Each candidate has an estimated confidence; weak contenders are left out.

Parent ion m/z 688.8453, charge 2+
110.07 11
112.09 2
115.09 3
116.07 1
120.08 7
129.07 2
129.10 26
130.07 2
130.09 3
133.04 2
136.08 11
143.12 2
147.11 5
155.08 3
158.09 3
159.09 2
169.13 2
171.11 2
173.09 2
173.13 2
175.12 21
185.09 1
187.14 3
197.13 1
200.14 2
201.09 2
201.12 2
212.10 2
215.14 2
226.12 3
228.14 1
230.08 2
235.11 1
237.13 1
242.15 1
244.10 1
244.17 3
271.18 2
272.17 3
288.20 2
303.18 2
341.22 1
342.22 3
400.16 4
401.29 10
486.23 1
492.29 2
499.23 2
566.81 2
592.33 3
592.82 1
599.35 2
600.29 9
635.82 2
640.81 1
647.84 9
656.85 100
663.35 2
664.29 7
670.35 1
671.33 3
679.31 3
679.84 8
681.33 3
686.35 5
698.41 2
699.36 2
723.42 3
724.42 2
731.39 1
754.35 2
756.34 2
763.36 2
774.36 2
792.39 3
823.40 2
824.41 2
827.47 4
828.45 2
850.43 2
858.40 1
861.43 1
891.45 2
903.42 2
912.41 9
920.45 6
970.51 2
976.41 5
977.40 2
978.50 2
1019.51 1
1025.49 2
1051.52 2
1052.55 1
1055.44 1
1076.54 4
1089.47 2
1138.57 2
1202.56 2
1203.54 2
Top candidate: EAEREVM(+15.99)DLLR (confidence 0.90)
Modified residues: oxidation on M7; Formula: C56H97N17O21S; Cleavages seen: 6 of 10; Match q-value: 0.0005; Protein: Laminin subunit gamma-1 (LAMC1, P11047); Position in protein: 1077-1087; Protein's organism: Homo sapiens
Fragment assignments: 112.09 (immonium R-NH3), 158.09 (y1-NH3), 173.09 (a2), 175.12 (y1), 201.09 (b2), 271.18 (y2-NH3), 288.20 (y2), 401.29 (y3), 486.23 (b4), 599.35 (y5-CH4SO), 656.85 (prec-CH4SO 2+), 663.35 (y5), 679.84 (prec-H2O 2+), 827.47 (y7-CH4SO), 891.45 (y7), 912.41 (b8-CH4SO), 976.41 (b8), 1025.49 (b9-CH4SO), 1089.47 (b9), 1202.56 (b10)

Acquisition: The sample was prepared from Homo sapiens. Sample details: material: integrin adhesion complexes from keratinocytes; time: 72 h culture; extract: DTBP-crosslinked integrin adhesion complex isolation, in-gel trypsin digestion. The protein sample was treated with trypsin for digestion. Spectrometer: Q Exactive HF.